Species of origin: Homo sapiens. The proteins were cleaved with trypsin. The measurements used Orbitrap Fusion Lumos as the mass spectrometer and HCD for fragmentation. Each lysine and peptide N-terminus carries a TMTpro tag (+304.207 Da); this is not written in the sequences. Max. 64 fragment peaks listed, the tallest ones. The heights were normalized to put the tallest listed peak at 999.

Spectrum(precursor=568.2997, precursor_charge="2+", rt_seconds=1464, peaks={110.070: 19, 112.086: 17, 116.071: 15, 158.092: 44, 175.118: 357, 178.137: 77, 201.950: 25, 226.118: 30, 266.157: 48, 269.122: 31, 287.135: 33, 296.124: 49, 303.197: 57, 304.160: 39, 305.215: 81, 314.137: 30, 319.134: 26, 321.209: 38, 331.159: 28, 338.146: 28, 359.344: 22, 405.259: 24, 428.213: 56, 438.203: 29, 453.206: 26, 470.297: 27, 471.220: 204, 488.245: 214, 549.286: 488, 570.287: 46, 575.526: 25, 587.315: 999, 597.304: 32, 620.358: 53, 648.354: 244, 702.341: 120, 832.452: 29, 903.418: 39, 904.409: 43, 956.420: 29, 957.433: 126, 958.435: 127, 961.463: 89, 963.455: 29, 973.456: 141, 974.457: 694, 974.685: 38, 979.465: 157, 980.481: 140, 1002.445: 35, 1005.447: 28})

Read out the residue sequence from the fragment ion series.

The precursor m/z of 568.2997 at charge 2+ translates to a neutral mass of 1134.585 Da.

For the y series, read from the C-terminus and start from water plus a proton (19.018):
y1 175.118: +156.100 = R
y2 304.160: +129.042 = E
y4 488.245: +184.085 = possibly P + S
y5 587.315: +99.070 = V
y6 702.341: +115.026 = D
Remainder from the last y ion to MH+: 433.25 = E with the terminal +304.21

b ladder (N-terminus first), start = proton (1.007):
b2 549.286: +548.279 = possibly D + E, or M(+15.99) + P, after taking off the terminal +304.21
b3 648.354: +99.068 = V
b5 832.452: +184.098 = possibly P + S
Last b ion to MH+ minus water: 285.13 = possibly E + R, or V + W

Together the steps give EDV[184.098]ER, with each open stretch written as its mass.

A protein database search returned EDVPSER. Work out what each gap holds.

184.098 Da is PS, whose residues add up to 184.085.
Total: 1134.584 Da calculated, 1134.585 Da from the precursor.

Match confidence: 95%
What each peak is:
- y1, 175.118
- y2, 304.160
- y4, 488.245
- y5, 587.315
- y6, 702.341
- b2, 549.286
- b3, 648.354
- b5, 832.452
- b6, 961.463
- y1-NH3, 158.092
- y2-NH3, 287.135
- y4-NH3, 471.220
- y5-NH3, 570.287
- a3, 620.358
- int PSE-H2O, 296.124
- int PSE, 314.137
- imm R-NH3, 112.086
- intact tag, 305.215